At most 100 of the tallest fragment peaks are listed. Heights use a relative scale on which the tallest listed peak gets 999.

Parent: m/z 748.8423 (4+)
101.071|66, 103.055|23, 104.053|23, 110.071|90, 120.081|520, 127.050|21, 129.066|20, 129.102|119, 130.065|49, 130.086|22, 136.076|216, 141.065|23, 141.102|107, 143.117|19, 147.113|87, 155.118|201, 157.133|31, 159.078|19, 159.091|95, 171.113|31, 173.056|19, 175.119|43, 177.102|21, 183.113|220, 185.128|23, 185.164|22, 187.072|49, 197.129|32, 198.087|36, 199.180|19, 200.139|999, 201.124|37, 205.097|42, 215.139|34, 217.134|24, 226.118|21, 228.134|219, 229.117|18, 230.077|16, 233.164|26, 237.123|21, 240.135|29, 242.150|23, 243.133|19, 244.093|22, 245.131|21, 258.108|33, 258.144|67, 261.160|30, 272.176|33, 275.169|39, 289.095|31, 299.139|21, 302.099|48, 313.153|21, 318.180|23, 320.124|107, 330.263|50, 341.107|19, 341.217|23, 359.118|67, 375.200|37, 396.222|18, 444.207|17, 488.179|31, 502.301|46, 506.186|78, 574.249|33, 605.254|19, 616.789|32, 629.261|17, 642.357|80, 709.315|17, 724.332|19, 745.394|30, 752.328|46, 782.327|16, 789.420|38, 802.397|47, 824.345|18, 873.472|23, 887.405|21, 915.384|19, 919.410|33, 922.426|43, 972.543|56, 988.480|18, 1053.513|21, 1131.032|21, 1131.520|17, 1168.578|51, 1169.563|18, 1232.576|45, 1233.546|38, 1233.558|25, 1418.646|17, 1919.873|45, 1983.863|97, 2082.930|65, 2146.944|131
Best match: NIFGDADIYFGSHHWPM[Oxidation]WGQDNIQK
Assignment confidence: 99%
Competing matches: nothing close
Modified residues: oxidation on M17
Chemical formula: C137H186N36O39S
Monoisotopic mass: 2991.3399 Da
Matched intensity: 63%
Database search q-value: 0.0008
Annotation: a2 (200.139), immonium F (120.081), b2 (228.134), immonium Y (136.076), y17 (2146.944), y1-H2O (129.102), internal-FGD (320.124), y16 (1983.863), immonium W (159.091), immonium H (110.071), y1 (147.113), internal-GDAD (359.118), y2-NH3 (258.144), immonium Q (101.071), y10-CH4SO (1168.578), internal-DA (187.072), internal-DAD (302.099), y7 (802.397), y4 (502.301), y10 (1232.576), y23+++ (922.426), internal-FG (205.097), y2 (275.169), internal-DI-CO (201.124), b3 (375.200), y10++ (616.789), y6 (745.394), internal-IF (261.160), internal-IF-CO (233.164), immonium M (104.053), internal-IQ (242.150), internal-IFG (318.180), internal-QD (244.093), y1-NH3 (130.086), internal-FG-CO (177.102), internal-GD (173.056), y8 (988.480), internal-DI (229.117), y11 (1418.646), internal-DN (230.077)

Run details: Proteolytic enzyme: trypsin. Spectra were acquired on Q Exactive. Charge deconvolution was applied to those fragments whose charge was readable.